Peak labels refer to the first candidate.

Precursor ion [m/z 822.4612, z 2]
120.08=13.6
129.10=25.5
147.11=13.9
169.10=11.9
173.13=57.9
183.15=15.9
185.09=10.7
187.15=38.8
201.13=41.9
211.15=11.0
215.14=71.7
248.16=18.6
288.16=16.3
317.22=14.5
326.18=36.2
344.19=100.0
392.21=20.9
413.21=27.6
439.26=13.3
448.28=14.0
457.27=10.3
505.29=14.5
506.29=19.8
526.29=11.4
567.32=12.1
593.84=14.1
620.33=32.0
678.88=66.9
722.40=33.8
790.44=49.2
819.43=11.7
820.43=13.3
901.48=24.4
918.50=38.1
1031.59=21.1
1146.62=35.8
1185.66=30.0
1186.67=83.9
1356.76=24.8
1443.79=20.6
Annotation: 147.11 y1 +K, 248.16 y2 +T, 448.28 y4 +TV, 620.33 y6 +GD, 790.44 y8 +GI, 918.50 y9 +Q, 1031.59 y10 +I, 1146.62 y11 +D, 1356.76 y13 +PL, 678.88 y13++, 1443.79 y14 +S, 722.40 y14++, 201.13 b2 +TV, 288.16 b3 +S, 129.10 y1-H2O, 901.48 y9-NH3, 173.13 a2, 183.15 internal PL-CO, 185.09 internal SP, 211.15 internal PL, 326.18 internal PLD, 413.21 internal SPLD, 439.26 internal PLDI, 567.32 internal PLDIQ
Proposed sequence: TVSPLDIQGIGDTVTK (secure)
PTMs: none; Chemical formula: C71H122N18O26; Share of listed intensity explained: 58%; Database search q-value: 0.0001; Protein: Alpha-ketoacid dehydrogenase subunit beta (C122C_2001, A0A9Q3SY92); Residues: 238-253; Organism: Leuconostoc gasicomitatum; Precursor neutral mass: 1642.908 Da; Stretches of unproven order: T1-V2, P4-L5, G9-I10, G11-D12, T13-V14
Likely co-fragmented peptide: TLEIPAVVGSEVATQK, charge 2, m/z 821.47; its peaks: 215.14 b2, 344.19 b3, 457.27 b4, 819.43 y8, 1185.66 y12

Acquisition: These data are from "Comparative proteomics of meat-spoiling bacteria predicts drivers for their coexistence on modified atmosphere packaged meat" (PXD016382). Conditions of this sample: material: bacterial cells; medium: meat simulation medium; time: exponential growth phase. The sample was digested using trypsin. Fragmentation was carried out by HCD, with Q Exactive HF-X as the instrument.